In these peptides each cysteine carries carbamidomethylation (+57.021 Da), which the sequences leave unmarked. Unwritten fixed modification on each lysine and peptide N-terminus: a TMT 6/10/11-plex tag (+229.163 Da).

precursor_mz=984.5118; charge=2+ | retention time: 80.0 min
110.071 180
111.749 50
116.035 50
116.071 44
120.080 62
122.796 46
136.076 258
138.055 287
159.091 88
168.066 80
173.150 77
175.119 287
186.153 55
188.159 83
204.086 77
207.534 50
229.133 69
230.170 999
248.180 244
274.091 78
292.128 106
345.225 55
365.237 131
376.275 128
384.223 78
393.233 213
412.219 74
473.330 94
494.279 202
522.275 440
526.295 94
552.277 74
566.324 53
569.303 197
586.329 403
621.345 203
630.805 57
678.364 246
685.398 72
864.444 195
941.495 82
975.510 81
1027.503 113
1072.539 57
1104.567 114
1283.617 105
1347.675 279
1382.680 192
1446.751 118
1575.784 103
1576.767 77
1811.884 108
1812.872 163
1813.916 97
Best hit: unidentified

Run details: Taxonomy: Bos taurus. Conditions of this sample: strain: Holstein; material: blood plasma. Proteins were cut into peptides with trypsin. The peptides were measured on Q Exactive Plus.